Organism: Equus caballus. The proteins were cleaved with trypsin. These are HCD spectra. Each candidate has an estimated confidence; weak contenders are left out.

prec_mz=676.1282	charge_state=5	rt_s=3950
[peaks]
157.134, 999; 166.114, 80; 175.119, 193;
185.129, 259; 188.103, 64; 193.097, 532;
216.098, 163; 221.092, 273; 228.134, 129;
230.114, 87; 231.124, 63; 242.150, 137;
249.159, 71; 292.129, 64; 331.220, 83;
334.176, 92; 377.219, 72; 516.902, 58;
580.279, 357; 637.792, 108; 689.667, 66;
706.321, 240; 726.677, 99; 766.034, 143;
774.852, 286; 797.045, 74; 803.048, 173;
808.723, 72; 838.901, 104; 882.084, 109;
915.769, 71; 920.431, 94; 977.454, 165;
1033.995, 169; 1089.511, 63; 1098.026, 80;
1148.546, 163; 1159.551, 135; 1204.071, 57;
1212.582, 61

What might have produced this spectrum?
AIGYLNTGYQTQLNYKHHDGSYSTFGERR
Certainty: 99%

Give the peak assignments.
157.134,a2
166.114,y2²⁺
175.119,y1
185.129,b2
188.103,int(NT-CO)
193.097,int(GY-CO)
216.098,int(NT)
221.092,int(GY)
228.134,int(LN)
230.114,int(QT)
242.150,b3
292.129,int(YQ)
331.220,y2
334.176,int(IGY)
516.902,y13³⁺
580.279,y10²⁺
637.792,y11²⁺
689.667,y17³⁺
706.321,y12²⁺
766.034,y19³⁺
774.852,y13²⁺
808.723,y20³⁺
838.901,y14²⁺
882.084,y22³⁺
915.769,y23³⁺
920.431,y15²⁺
977.454,y16²⁺
1033.995,y17²⁺
1089.511,y18-NH3²⁺
1098.026,y18²⁺
1148.546,y19²⁺
1159.551,y10
1204.071,y20-NH3²⁺
1212.582,y20²⁺

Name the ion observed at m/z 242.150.
The annotation at m/z 242.150 is b3, which stands for the first 3 residues (AIG), charge 1+.

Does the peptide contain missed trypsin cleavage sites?
Missed sites: 2, after K16 and R28.

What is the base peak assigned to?
Ion: a2. m/z: 157.134. Corresponds to the first 2 residues (AI), charge 1+, minus CO.

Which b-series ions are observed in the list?
b2 and b3.